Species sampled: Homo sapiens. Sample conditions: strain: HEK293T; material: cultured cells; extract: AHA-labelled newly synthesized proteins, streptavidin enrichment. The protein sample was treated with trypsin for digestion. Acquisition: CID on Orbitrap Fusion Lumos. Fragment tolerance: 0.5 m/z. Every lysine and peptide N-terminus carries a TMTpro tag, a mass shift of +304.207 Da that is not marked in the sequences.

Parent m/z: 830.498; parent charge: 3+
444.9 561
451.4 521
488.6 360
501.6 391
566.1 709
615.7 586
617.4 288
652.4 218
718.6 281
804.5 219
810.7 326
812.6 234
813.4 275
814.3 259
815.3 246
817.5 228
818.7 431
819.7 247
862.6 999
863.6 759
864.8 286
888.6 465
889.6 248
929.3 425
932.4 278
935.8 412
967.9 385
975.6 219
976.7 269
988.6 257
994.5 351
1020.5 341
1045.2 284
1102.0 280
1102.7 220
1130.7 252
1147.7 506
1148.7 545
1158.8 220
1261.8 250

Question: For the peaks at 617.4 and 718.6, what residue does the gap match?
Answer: A gap of 101.2 fits threonine (T), residue mass 101.0.

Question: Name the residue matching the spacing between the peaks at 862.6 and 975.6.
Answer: That is a gap of 113.0, so it matches leucine or isoleucine (L/I) (residue mass 113.1).

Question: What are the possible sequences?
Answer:
#1 LAQTLGLEVLGDIPLHLNIR (0.99)

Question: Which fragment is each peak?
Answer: {"652.4": "y(5)", "862.6": "y(7)", "975.6": "y(8)", "488.6": "y(8)^2", "1147.7": "y(10)", "617.4": "b(3)", "718.6": "b(4)", "888.6": "b(6)", "1130.7": "b(8)", "988.6": "b(16)^2", "1102.0": "b(18)^2", "1102.7": "a(8)", "889.6": "b(6) isotope"}

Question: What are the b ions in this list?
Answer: b3, b4, b6, b8, b16 and b18.

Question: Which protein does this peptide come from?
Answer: Iron-sulfur cluster transfer protein NUBPL (NUBPL, Q8TB37), residues 262 to 281.

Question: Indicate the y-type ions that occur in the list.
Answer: y5, y7, y8 and y10.